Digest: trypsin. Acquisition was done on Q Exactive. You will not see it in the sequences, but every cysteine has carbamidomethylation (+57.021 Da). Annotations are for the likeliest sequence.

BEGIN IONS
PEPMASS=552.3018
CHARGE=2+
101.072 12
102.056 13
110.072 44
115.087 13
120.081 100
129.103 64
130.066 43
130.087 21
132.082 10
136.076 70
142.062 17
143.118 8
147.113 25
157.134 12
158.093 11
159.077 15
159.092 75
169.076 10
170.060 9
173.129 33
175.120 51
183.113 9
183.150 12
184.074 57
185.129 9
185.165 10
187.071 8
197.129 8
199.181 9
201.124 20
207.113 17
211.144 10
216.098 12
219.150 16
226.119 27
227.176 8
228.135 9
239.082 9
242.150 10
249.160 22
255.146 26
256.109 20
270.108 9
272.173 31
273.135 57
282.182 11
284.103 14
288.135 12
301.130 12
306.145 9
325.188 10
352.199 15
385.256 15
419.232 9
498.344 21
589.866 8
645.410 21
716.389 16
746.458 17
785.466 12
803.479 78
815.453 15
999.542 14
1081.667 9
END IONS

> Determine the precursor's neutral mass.
In daltons, 1102.589, from (m/z − 1.00728) × 2.

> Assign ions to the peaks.
- imm F, 120.08
- y1-NH3, 158.09
- imm W, 159.09
- y1, 175.12
- y2-NH3, 255.15
- y2, 272.17
- a2, 273.14
- b2-NH3, 284.10
- internal GTF-H2O, 288.14
- b2, 301.13
- internal GTF, 306.15
- y3, 385.26
- internal GTFL, 419.23
- y4, 498.34
- y5, 645.41
- y6, 746.46
- y7-H2O, 785.47
- y7, 803.48

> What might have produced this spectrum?
NWGTFLLPR 0.99